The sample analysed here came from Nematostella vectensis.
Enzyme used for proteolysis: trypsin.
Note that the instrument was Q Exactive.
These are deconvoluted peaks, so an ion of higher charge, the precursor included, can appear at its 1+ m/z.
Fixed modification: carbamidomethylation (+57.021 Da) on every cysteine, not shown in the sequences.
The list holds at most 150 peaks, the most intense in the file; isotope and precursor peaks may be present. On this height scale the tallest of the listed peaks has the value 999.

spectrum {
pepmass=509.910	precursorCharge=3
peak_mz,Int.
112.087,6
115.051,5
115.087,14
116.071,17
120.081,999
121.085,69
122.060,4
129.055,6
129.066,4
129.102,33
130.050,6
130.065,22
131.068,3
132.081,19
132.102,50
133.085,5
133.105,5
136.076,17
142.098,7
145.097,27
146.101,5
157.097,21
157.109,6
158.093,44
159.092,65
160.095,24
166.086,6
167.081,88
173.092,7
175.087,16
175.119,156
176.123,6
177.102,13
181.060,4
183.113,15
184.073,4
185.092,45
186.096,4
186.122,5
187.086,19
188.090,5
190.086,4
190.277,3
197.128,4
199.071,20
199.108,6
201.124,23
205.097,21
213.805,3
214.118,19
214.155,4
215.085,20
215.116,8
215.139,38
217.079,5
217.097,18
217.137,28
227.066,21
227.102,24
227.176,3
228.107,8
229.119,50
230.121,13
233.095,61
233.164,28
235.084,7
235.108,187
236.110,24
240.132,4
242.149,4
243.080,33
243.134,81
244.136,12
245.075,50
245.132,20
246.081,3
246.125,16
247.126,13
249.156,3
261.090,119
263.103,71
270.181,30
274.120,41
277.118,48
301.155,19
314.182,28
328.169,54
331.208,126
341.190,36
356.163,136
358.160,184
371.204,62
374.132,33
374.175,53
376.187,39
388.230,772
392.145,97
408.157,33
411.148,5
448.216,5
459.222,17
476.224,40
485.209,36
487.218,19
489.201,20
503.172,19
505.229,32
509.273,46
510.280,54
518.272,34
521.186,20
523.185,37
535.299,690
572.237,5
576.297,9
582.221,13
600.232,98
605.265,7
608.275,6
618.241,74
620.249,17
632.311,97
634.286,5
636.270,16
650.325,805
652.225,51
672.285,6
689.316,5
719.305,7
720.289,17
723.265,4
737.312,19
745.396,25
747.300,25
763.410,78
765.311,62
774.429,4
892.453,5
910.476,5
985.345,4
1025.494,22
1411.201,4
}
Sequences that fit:
* EMIEDFLDFGGVR [99%]
Elemental formula: C68H102N16O22S
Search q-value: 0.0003
Observed mass: 1526.708 Da
Order taken from the database: E1-M2, E4-D5, G11-V12
Annotated peaks:
imm F 120.081
y6 650.325
y4 388.230
y5 535.299
internal-DF-CO 235.108
internal-IED 358.160
y1 175.119
b3-H2O 356.163
y3 331.208
b2 261.090
b5-H2O 600.232
y6-H2O 632.311
internal-EDF 392.145
internal-IE 243.134
y7 763.410
b5 618.241
internal-DF 263.103
imm F M+1 121.085
y4-NH3 371.204
b6 765.311
a2 233.095
b3 374.175
internal-LD 229.119
internal-ED 245.075
y1-NH3 158.093
internal-DFL 376.187
internal-IE-CO 215.139
b4-H2O 485.209
y5-NH3 518.272
b2-H2O 243.080
internal-GV-CO 129.102
internal-EDF-H2O 374.132
internal-IEDF 505.229
internal-MI-CO 217.137
y3-NH3 314.182
y7-H2O 745.396
b6-H2O 747.300
internal-DF-CO M+1 236.110
internal-LD-CO 201.124
internal-ED-H2O 227.066
internal-GV 157.097
internal-FG 205.097
internal-MIED 489.201
internal-MI 245.132
a6 737.312
internal-GGV 214.118
internal-LD M+1 230.121
internal-FG-CO 177.102
internal-IE M+1 244.136
y1 M+1 176.123
imm R-NH3 112.087
y1-H2O 157.109
internal-GG 115.051
y8 910.476
internal-ED M+1 246.081